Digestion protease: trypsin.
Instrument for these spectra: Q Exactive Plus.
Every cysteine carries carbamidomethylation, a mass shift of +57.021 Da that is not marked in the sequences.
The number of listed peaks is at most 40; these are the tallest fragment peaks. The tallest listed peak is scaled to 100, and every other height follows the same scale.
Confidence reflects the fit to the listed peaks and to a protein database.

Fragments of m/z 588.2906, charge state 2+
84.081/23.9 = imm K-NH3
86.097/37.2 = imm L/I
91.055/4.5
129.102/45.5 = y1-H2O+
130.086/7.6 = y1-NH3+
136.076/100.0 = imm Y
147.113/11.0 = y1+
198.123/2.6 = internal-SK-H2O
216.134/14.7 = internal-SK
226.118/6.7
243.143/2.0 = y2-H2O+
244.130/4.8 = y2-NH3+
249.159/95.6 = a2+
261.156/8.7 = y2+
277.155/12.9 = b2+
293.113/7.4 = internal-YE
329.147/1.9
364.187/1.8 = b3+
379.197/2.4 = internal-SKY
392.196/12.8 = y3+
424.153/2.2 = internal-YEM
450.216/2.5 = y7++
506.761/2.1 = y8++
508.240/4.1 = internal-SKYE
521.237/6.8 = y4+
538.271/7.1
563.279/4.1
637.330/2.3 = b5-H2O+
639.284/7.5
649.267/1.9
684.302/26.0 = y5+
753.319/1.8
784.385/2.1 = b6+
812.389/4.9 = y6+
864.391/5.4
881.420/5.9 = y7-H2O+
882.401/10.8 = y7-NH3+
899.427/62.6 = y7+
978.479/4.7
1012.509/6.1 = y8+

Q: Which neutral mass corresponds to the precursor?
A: That works out to 1174.567 Da: (m/z − 1.00728) × 2.

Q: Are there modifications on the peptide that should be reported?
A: Negative.

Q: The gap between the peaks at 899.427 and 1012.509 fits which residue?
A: For a gap of 113.082, the match is leucine or isoleucine (L/I), with residue mass 113.084.

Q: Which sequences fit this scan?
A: YISKYEMNK, probability 99%

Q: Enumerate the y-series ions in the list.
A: y1, y2, y3, y4, y5, y6, y7 and y8.

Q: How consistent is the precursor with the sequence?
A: The error is -2.2 ppm, given a calculated m/z of 588.2919.